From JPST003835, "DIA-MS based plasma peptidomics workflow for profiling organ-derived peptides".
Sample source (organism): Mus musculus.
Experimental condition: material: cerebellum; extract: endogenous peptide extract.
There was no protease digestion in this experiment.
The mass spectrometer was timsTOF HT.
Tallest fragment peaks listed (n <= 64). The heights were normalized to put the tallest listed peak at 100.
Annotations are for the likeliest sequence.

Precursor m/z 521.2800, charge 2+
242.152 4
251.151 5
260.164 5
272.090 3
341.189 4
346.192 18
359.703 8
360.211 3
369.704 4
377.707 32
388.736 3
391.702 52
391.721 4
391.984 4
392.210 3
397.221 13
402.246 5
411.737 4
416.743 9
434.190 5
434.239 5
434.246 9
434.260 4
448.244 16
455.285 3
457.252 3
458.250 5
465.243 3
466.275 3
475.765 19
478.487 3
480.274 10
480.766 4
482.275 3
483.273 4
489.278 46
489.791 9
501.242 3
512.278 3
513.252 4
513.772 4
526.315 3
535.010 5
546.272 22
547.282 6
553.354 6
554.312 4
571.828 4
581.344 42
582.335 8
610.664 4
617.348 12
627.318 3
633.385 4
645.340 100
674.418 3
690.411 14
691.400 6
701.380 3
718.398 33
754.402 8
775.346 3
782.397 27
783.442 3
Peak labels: 242.152 y2-H2O; 260.164 y2; 369.704 y6²⁺; 391.702 b6²⁺; 397.221 y3; 448.244 b7²⁺; 482.275 b4-CH4SO; 489.278 parent-CH4SO²⁺; 512.278 parent-H2O²⁺; 546.272 b4; 581.344 b5-CH4SO; 617.348 a5; 627.318 b5-H2O; 645.340 b5; 718.398 b6-CH4SO; 754.402 a6; 782.397 b6
Possible identities:
#1 M[Oxidation]REIVHIQ - low
#2 M[Oxidation]REIVHLQ - low
Measured neutral mass: 1040.545 Da